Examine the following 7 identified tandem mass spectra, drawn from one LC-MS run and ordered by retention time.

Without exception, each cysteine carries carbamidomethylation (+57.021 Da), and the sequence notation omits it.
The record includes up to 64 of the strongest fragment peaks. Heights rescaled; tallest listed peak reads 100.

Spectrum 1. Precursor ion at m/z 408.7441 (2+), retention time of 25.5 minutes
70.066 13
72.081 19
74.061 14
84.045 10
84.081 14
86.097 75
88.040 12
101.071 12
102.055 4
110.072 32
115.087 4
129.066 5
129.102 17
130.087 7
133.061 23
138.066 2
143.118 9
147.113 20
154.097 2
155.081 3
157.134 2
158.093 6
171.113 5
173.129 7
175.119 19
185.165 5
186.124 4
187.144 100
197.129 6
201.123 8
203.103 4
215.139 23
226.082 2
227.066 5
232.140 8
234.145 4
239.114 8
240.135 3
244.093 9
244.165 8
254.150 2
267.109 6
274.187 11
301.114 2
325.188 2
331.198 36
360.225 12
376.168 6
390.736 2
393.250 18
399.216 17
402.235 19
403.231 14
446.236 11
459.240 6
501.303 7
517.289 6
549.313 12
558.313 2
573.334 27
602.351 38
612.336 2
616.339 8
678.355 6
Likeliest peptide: TLTVAPSK (confidence 99%)
Chemical formula: C36H65N9O12 | Share of listed intensity explained: 55%
Annotated peaks:
y1	147.113
y2	234.145
y3	331.198
y4	402.235
y5	501.303
y6	602.351
b2	215.139
y1-H2O	129.102
y1-NH3	130.087
b2-H2O	197.129
a1	74.061
a2	187.144
internal-VA-CO	143.118
internal-VA	171.113
internal-TV-CO	173.129
internal-TV	201.123
imm. P	70.066
imm. V	72.081
imm. K-NH3	84.081
imm. L/I	86.097

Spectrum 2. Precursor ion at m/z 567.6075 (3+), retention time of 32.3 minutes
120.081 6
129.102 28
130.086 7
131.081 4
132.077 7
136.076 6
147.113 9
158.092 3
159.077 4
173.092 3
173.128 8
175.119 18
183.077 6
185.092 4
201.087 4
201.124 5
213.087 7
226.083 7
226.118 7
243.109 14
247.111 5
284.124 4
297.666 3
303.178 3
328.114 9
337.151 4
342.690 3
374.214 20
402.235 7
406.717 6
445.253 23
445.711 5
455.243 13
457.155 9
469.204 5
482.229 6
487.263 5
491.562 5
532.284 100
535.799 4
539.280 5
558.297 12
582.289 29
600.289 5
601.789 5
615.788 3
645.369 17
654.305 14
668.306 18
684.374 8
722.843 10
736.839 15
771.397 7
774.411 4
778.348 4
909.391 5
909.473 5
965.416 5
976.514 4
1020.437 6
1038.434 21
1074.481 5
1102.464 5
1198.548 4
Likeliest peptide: LNTEAAPDDEISAAQR (confidence 99%)
Chemical formula: C69H113N21O29 | Share of listed intensity explained: 50%
Annotated peaks:
y1	175.119
y2	303.178
y3	374.214
y4	445.253
y5	532.284
y6	645.369
y7	774.411
y1-NH3	158.092
b6-H2O	582.289
b9-H2O	909.391
b10-H2O	1038.434
internal-SA-CO	131.081
internal-SA	159.077
internal-EA-CO	173.092
internal-IS-CO	173.128
internal-EA-H2O	183.077
internal-PD-CO	185.092
internal-EA	201.087
internal-IS	201.124
internal-PD	213.087
internal-APD	284.124
internal-PDD	328.114
internal-PDDE	457.155

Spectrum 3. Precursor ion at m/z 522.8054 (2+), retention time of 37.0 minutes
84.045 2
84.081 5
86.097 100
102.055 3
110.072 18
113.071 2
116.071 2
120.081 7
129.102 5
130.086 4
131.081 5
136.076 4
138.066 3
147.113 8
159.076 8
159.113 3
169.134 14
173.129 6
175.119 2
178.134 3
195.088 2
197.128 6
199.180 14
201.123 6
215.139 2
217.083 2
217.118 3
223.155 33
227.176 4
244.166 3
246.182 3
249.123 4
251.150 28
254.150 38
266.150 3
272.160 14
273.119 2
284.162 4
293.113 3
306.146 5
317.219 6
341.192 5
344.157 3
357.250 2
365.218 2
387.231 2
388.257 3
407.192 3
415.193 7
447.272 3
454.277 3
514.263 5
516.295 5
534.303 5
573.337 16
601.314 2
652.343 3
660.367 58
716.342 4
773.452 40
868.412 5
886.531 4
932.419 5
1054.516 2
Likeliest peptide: ASIISGQAAVK (confidence 99%)
Chemical formula: C45H81N13O15 | Share of listed intensity explained: 62%
Annotated peaks:
y1	147.113
y2	246.182
y3	317.219
y4	388.257
y6	573.337
y7	660.367
y8	773.452
y8²⁺	387.231
y9	886.531
b2	159.076
b3	272.160
y1-H2O	129.102
y1-NH3	130.086
b3-H2O	254.150
a2	131.081
a3	244.166
internal-SI-CO	173.129
internal-II-CO	199.180
internal-SI	201.123
internal-II	227.176
internal-SGQ	273.119
internal-SGQA	344.157
imm. Q-NH3	84.045
imm. K-NH3	84.081
imm. L/I	86.097

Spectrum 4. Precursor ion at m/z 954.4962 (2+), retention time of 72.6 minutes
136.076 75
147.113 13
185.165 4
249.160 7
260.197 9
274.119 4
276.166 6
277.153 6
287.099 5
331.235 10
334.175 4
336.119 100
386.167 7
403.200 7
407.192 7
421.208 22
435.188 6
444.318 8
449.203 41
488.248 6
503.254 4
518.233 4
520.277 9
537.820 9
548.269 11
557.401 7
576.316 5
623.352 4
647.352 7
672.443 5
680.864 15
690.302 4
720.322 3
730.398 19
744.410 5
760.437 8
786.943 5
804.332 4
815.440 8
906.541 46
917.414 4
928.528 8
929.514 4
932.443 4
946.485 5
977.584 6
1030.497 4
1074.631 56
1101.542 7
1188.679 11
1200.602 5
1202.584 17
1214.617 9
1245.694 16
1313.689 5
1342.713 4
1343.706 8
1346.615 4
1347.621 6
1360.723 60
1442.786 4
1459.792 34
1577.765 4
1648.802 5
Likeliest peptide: GDYIVDGNPAPHDILAIK (confidence 99%)
Chemical formula: C86H134N22O27 | Share of listed intensity explained: 80%
Annotated peaks:
y1	147.113
y2	260.197
y3	331.235
y4	444.318
y5	557.401
y8	906.541
y9	977.584
y10	1074.631
y10²⁺	537.820
y11	1188.679
y12	1245.694
y12²⁺	623.352
y13	1360.723
y13²⁺	680.864
y14	1459.792
y14²⁺	730.398
y15²⁺	786.943
b3	336.119
b4	449.203
b5	548.269
b7	720.322
b15	1577.765
b16	1648.802
y13-H2O	1342.713
y13-NH3	1343.706
a4	421.208
a5	520.277
internal-YI-CO	249.160
internal-YI	277.153
internal-DGN	287.099
internal-VDGN	386.167
internal-PAPHD	518.233
internal-PHDIL	576.316
internal-PHDILA	647.352
imm. Y	136.076

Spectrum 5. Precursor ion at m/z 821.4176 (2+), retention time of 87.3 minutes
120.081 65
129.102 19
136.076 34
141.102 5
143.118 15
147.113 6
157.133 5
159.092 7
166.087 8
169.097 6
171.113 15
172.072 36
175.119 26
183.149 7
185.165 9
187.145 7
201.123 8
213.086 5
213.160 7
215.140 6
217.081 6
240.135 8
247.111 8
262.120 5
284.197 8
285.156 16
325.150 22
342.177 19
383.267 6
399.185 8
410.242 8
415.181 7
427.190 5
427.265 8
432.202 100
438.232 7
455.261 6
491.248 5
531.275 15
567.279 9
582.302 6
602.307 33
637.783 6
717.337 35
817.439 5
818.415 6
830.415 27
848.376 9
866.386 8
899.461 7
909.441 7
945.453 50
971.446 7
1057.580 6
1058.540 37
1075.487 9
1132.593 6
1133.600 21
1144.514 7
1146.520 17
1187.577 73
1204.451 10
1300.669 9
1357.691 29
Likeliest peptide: GNLGIELDLDAVPCR (confidence 99%)
Chemical formula: C69H116N20O24S | Share of listed intensity explained: 60%
Annotated peaks:
y1	175.119
y3	432.202
y4	531.275
y5	602.307
y6	717.337
y7	830.415
y8	945.453
y9	1058.540
y10	1187.577
y11	1300.669
y12	1357.691
b2	172.072
b3	285.156
b4	342.177
b5	455.261
y3-NH3	415.181
b4-NH3	325.150
b5-NH3	438.232
b6-NH3	567.279
a5	427.265
internal-LG-CO	143.118
internal-LG	171.113
internal-LGI	284.197

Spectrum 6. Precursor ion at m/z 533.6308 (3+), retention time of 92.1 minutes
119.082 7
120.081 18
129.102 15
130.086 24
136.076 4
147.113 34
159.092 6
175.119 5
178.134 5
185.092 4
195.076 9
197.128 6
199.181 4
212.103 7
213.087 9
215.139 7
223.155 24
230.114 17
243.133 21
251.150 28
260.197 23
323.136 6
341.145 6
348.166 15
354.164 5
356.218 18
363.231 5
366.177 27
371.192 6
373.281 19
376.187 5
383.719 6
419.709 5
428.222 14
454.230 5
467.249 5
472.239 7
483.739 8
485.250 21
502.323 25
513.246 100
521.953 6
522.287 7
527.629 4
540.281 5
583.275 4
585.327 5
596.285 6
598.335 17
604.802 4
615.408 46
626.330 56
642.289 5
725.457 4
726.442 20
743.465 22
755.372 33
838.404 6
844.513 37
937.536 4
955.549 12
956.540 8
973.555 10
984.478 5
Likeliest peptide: HIDFLETQLELIK (confidence 99%)
Chemical formula: C74H119N17O22 | Share of listed intensity explained: 84% | Protein match: Bacterioferritin (bfr, A0A3G8M880)
Annotated peaks:
y1	147.113
y2	260.197
y3	373.281
y4	502.323
y5	615.408
y6	743.465
y7	844.513
y8	973.555
b2	251.150
b3	366.177
b4	513.246
b5	626.330
b6	755.372
b8	984.478
y1-H2O	129.102
y1-NH3	130.086
y6-H2O	725.457
y6-NH3	726.442
y6-H2O²⁺	363.231
y8-H2O	955.549
b3-H2O	348.166
b7-H2O	838.404
b7-H2O²⁺	419.709
b8-H2O²⁺	483.739
b9-H2O²⁺	540.281
b10-H2O²⁺	604.802
a2	223.155
a4	485.250
a5	598.335
p-H2O³⁺	527.629
internal-TQ-H2O	212.103
internal-LE-CO	215.139
internal-TQ	230.114
internal-LE	243.133
internal-LEL	356.218
internal-QLE	371.192
internal-IDF	376.187
internal-LETQ	472.239
imm. F	120.081

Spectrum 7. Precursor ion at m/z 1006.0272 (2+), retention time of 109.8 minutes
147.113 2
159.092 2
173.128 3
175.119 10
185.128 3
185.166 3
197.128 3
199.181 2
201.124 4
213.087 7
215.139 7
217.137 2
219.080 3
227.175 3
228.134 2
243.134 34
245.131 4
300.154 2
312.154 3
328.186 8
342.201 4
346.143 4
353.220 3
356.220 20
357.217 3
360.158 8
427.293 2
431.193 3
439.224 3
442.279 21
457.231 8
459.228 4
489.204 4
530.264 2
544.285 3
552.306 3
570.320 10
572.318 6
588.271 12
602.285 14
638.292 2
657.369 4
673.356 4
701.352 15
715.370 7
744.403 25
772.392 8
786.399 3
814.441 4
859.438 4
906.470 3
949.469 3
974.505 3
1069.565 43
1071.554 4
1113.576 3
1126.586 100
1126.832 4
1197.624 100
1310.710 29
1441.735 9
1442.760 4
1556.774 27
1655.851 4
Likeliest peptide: IELVDMIAGPLDSSGAPGLR (confidence 99%)
Chemical formula: C87H147N23O29S | Share of listed intensity explained: 78%
Annotated peaks:
y1	175.119
y4	442.279
y7	657.369
y8	744.403
y9	859.438
y11	1069.565
y12	1126.586
y13	1197.624
y14	1310.710
y16	1556.774
y17	1655.851
b2	243.134
b3	356.220
b5	570.320
b6	701.352
b7	814.441
b14	1441.735
b5-H2O	552.306
a2	215.139
internal-IA	185.128
internal-MI-CO	217.137
internal-MI	245.131
internal-LVD	328.186
internal-ELV	342.201
internal-VDM	346.143
internal-DMI	360.158
internal-ELVD	457.231
internal-LVDM	459.228

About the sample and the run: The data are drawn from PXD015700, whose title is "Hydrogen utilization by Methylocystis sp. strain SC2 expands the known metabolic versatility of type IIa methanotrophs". The specimen is from Methylocystis hydrogenophila. The study tests whether the type IIa methanotroph Methylocystis sp. strain SC2 can use hydrogen together with methane to raise biomass and protein yield. Cultures were grown at different CH4/O2 ratios with or without added H2, and their proteomes were compared by label-free proteomics. Recorded for this sample: strain: SC2; material: cells. For digestion, trypsin was used. Which instrument? Q Exactive.